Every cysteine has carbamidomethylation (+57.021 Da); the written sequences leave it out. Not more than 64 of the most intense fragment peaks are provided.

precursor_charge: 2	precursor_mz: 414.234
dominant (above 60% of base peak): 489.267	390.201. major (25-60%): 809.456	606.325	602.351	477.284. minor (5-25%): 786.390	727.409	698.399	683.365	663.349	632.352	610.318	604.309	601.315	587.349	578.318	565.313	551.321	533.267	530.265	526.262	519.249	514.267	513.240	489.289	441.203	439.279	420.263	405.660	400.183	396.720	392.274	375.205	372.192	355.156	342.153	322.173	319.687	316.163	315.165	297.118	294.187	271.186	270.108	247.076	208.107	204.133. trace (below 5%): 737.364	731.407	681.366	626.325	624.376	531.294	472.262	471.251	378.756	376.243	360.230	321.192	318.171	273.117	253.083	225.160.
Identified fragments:
y2 +GK 204.133
y4 +GE 390.201
y5 +V 489.267
y6 +I 602.351
b7 681.366
y3-H2O 315.165
y4-H2O 372.192
y5-H2O 471.251
b2-H2O 208.107
b3-H2O 321.192
b3-NH3 322.173
b4-H2O 420.263
b5-H2O 477.284
b6-H2O 606.325
b7-H2O 663.349
Candidates, best first:
  QPIVGEGK (secure)
PTMs: none
Molecular formula: C36H62N10O12
Theoretical neutral mass: 826.4549 Da
Explained intensity: 52%
From protein: Aspartyl/glutamyl-tRNA(Asn/Gln) amidotransferase subunit B (gatB, Q57DK8)
Location: 116-123
Protein's organism: Brucella abortus
Precursor neutral mass: 826.453 Da
Residues the ladder does not order: Q1-P2, G5-E6

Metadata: Origin (species): Brucella abortus. Conditions of this sample: material: cell lysate; extract: Strep-tag affinity pull-down of MpcA (MagStrep XT beads). Proteolysis: trypsin. Tandem mass spectra were obtained on timsTOF Pro.